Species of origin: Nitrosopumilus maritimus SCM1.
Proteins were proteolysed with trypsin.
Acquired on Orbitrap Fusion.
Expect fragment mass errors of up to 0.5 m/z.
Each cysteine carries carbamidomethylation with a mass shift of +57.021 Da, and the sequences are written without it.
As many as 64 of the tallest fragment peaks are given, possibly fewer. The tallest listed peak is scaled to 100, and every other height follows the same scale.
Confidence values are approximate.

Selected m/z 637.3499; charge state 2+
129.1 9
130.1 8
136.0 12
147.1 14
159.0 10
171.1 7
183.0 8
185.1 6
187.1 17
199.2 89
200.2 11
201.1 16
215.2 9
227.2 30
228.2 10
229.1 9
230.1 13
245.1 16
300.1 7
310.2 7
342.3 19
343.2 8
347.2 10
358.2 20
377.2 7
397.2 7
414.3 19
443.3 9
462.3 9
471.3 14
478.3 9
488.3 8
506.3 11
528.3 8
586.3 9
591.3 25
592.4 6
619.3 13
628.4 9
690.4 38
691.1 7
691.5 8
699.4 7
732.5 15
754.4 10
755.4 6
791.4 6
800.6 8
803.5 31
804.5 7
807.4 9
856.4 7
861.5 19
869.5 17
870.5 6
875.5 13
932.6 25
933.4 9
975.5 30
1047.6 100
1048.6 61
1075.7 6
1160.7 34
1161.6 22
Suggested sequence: ILDEIVEDSLK
Probability: 99%
Modifications: none | Formula: C56H96N12O21 | Monoisotopic mass: 1272.6813 Da | Explained intensity: 56% | Bonds covered: 9 of 10
Fragment annotation:
147.1 → y1
347.2 → y3
462.3 → y4
591.3 → y5
690.4 → y6
803.5 → y7
932.6 → y8
1047.6 → y9
1160.7 → y10
227.2 → b2
342.3 → b3
471.3 → b4
129.1 → y1-H2O
199.2 → a2
443.3 → a4
628.4 → precursor-H2O^2
592.4 → y5 iso1
804.5 → y7 iso1
933.4 → y8 iso1
1048.6 → y9 iso1
1161.6 → y10 iso1